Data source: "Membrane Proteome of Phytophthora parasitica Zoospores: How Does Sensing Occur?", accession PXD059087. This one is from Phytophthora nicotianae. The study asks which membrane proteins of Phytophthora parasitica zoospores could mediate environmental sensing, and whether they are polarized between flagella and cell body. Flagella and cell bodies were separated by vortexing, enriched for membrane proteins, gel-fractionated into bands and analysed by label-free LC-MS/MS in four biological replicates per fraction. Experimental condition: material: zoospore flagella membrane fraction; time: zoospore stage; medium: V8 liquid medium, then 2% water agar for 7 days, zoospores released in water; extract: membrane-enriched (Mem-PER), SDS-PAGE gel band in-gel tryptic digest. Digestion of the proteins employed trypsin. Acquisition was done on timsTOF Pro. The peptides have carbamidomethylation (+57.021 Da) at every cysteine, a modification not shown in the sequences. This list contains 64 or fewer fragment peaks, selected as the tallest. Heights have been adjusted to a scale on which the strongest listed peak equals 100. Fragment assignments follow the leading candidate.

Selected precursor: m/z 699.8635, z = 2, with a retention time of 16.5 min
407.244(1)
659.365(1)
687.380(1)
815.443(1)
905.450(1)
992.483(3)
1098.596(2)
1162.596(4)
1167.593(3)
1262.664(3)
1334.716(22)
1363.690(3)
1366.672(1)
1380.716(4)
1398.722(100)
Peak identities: 407.244 b(4) | 687.380 y(7) | 905.450 y(9) | 992.483 y(10) | 1098.596 y(12)-CH4SO | 1162.596 y(12) | 1167.593 b(12) | 1398.722 precursor
Hits:
1. HVGLSM(+15.99)AGLVADGR, fairly confident, 90%
Molecular formula: C58H99N19O19S; Calculated mass: 1397.7085 Da; Source protein: Proteasome subunit alpha type-3 (AM587_10014140, W2GAZ9); Organism: Phytophthora nicotianae; Precursor neutral mass: 1397.712 Da; Order not fixed by the main ion series: H1-V2, G3-L4, M6-A7, G8-D12, G13-R14